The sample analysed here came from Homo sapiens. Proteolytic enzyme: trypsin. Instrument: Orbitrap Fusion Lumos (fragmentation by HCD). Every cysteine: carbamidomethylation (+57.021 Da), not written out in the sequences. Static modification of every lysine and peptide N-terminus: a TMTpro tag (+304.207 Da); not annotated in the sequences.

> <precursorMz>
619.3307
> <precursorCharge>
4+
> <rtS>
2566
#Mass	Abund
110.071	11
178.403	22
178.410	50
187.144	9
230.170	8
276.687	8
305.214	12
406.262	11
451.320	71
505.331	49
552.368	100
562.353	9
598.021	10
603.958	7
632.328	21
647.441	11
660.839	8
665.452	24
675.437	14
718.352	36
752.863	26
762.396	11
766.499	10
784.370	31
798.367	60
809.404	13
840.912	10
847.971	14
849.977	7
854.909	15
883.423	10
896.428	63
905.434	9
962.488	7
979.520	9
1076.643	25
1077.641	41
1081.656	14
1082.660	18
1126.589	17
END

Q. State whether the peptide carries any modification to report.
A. No reportable modification.

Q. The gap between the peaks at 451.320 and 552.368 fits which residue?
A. The gap equals 101.048 and corresponds to threonine (T), which has a residue mass of 101.048.

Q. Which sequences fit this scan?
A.
* TVIGCSGFHGDCLTLTK (0.99)

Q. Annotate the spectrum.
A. imm. H = 110.071 | y2++ = 276.687 | tag ion = 305.214 | b1 = 406.262 | y1 = 451.320 | b2 = 505.331 | y2 = 552.368 | b9++ = 632.328 | y3-H2O = 647.441 | b10++ = 660.839 | y3 = 665.452 | b4 = 675.437 | b11++ = 718.352 | y4 = 766.499 | b12++ = 798.367 | b13++ = 854.909 | b14-H2O++ = 896.428 | b14++ = 905.434 | b7 = 979.520 | b8 = 1126.589

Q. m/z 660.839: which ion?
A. What appears at m/z 660.839 is b10++, namely the first 10 residues (TVIGCSGFHG), charge 2+.

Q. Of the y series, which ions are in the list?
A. y1, y2, y3 and y4.

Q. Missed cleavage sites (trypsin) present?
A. No, none.